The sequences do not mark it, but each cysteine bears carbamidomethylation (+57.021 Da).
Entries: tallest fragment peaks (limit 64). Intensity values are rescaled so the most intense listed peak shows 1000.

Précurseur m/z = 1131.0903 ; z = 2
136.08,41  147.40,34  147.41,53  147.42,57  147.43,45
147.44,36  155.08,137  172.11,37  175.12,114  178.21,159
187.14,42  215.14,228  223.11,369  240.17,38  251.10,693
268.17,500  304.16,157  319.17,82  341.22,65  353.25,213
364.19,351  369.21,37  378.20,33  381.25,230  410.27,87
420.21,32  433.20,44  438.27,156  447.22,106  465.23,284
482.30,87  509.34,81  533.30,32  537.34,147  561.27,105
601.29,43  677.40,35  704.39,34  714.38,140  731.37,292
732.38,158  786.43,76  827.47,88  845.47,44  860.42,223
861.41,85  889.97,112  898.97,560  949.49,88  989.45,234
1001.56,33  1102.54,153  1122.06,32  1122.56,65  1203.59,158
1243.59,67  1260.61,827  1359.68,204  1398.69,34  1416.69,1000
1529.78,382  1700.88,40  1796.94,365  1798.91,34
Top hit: YLTPGLISGVGTLEEGIQEER
Match confidence: 0.55
Close rivals: YLTPGLIGSVGTLEEGIQEER, probability 0.15; something else, probability 0.30
Precursor neutral mass: 2260.166 Da
Identified fragments (first sequence): 136.08 Imm-Y; 175.12 y(1); 268.17 int PGL; 304.16 y(2); 369.21 int LTPG; 378.20 b(3); 381.25 int PGLI; 433.20 y(3); 561.27 y(4); 731.37 y(6); 732.38 y(6) 13C; 827.47 b(8)-H2O; 845.47 b(8); 860.42 y(7); 861.41 y(7) 13C; 989.45 y(8); 1001.56 b(10); 1102.54 y(9); 1122.56 prec-NH3++; 1203.59 y(10); 1243.59 y(11)-NH3; 1260.61 y(11); 1359.68 y(12); 1398.69 y(13)-H2O; 1416.69 y(13)

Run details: Sample details: run type: standard; material: synthetic tryptic peptide pool. Note that the data were acquired on Orbitrap Fusion ETD with HCD fragmentation. Material: synthetic peptides.